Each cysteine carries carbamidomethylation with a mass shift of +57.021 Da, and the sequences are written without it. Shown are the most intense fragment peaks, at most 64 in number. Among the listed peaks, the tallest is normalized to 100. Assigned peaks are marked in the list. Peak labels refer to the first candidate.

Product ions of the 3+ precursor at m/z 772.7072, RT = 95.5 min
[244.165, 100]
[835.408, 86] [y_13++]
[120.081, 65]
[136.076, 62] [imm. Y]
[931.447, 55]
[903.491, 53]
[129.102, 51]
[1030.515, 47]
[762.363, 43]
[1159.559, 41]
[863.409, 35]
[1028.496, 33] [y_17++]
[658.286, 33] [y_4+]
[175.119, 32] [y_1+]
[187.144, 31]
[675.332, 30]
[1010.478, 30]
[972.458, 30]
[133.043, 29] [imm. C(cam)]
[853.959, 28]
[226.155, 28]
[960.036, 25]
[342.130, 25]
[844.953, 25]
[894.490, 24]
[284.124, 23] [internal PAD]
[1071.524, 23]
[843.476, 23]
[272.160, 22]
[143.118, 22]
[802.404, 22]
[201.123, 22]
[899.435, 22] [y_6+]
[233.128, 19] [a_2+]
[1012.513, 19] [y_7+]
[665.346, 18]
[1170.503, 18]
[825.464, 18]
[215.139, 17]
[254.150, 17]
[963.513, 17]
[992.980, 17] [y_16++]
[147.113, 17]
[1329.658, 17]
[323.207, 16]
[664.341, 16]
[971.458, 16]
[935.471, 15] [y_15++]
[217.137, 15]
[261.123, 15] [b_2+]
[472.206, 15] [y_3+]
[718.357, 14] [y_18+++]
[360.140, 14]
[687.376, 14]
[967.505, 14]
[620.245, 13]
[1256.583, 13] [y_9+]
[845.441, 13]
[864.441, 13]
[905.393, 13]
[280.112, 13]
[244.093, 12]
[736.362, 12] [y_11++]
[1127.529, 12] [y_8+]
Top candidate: YPADSLPTSKEDLQLWCHR
Certainty: 99%
Formula: C102H154N28O32S | Monoisotopic mass: 2315.1005 Da | Intensity explained: 28% | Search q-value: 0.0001 | Source protein: Lysocardiolipin acyltransferase 1 (Lclat1, Q3UN02) | Residues: 250-268 | Organism: Mus musculus
Probably mixed in: ENFKKPVPPKPEDLSVICFTSGTTGDPK (4+, m/z 772.90): y_1+ 147.113, b_2+ 244.093, y_2+ 244.165, y_7+ 675.332, y_8+ 762.363, b_7+ 843.476, y_9+ 863.409, y_10+ 1010.478, y_11+ 1170.503

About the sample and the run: Sample: Mus musculus. The sample: genotype: wild type; material: intestine; extract: integral membrane fraction (carbonate-extracted); time: adult. Proteins were digested with trypsin.